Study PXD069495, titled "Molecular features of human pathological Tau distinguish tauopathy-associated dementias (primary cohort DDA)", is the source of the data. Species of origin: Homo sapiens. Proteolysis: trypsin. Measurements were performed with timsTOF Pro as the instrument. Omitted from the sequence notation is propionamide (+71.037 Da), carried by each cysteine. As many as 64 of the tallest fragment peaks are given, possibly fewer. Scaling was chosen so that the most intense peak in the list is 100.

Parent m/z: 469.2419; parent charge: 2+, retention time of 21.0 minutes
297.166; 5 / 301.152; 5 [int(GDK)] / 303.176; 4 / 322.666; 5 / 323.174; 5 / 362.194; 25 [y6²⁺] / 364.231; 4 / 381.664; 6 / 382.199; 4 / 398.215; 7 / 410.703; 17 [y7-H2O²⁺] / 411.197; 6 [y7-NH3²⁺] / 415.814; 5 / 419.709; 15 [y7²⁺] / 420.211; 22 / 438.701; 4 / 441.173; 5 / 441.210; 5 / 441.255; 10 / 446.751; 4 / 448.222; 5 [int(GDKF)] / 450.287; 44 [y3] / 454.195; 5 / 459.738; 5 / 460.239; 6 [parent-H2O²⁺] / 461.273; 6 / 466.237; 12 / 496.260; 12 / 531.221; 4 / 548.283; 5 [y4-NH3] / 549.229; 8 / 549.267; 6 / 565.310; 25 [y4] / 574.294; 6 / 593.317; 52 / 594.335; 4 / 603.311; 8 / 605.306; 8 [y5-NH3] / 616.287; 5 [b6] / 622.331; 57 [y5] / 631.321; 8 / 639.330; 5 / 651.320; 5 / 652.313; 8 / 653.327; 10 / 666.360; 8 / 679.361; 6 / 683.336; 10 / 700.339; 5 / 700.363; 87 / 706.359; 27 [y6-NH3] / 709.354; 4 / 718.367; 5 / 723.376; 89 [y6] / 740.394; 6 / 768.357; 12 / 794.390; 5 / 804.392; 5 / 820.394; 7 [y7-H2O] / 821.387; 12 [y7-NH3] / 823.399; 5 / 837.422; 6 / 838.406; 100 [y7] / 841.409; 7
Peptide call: VDTGDKFR
P(correct): 99%
Molecular formula: C40H64N12O14
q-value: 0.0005
Protein's organism: Homo sapiens
Measured neutral mass: 936.469 Da
Order not fixed by the main ion series: F7-R8